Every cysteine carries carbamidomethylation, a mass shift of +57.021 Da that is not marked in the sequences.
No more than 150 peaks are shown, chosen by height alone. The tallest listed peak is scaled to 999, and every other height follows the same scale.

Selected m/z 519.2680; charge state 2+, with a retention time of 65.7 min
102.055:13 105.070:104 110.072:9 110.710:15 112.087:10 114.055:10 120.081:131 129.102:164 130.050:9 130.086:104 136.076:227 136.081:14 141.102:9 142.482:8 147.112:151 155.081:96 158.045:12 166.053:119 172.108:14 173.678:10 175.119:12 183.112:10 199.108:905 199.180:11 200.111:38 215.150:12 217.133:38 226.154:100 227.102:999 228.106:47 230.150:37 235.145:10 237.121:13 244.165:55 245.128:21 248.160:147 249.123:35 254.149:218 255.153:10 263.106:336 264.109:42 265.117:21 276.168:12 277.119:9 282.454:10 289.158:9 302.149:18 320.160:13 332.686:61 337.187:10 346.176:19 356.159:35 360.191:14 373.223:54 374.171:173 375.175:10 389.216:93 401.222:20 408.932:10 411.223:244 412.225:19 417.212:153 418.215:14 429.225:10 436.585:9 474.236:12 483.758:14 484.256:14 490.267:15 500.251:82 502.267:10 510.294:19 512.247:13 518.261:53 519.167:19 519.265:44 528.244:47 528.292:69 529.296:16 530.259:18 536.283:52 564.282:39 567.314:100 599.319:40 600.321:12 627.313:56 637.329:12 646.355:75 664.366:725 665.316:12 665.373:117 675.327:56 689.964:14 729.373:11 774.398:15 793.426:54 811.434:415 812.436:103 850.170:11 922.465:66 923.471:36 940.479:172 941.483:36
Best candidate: PEFPGVYTK - 99%
Mods: none
Formula: C50H72N10O14
Calculated mass: 1036.5229 Da
Intensity explained: 80%
Backbone bonds with an ion: 8 of 8
Source protein: Complement factor I (CFI, P05156)
Residues: 553-561
Residues whose order the peaks leave open: none
Peak annotations: y1 = 147.11, y2 = 248.16, y3 = 411.22, y4 = 510.29, y5 = 567.31, y6 = 664.37, y6 2+ = 332.69, y7 = 811.43, y8 = 940.48, b2 = 227.10, b3 = 374.17, b5 = 528.24, b6 = 627.31, y1-H2O = 129.10, y1-NH3 = 130.09, y2-H2O = 230.15, y6-H2O = 646.36, y7-H2O = 793.43, y8-H2O = 922.47, b3-H2O = 356.16, a2 = 199.11, a3 = 346.18, a5 = 500.25, a6 = 599.32, parent 2+ = 519.27, int. PG = 155.08, int. FP-CO = 217.13, int. YT-CO = 237.12, int. FP = 245.13, int. EF-CO = 249.12, int. PGV = 254.15, int. YT = 265.12, int. EF = 277.12, int. FPG = 302.15, int. GVY = 320.16, int. PGVY = 417.21, int. PGVYT = 518.26, imm(E) = 102.06, imm(F) = 120.08, imm(Y) = 136.08, a2 isotope = 200.11, b2 isotope = 228.11, int. PGV isotope = 255.15, b3 isotope = 375.18, y3 isotope = 412.23, int. PGVY isotope = 418.22, a6 isotope = 600.32, y6 isotope = 665.37, y7 isotope = 812.44, y8-H2O isotope = 923.47, y8 isotope = 941.48

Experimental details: Sample source (organism): Homo sapiens. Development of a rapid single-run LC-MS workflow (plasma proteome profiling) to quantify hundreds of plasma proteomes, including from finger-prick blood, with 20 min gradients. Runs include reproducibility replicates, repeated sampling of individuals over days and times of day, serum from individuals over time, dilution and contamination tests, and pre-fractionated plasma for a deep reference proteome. Protease used: trypsin. The technique used to fragment the peptides was HCD.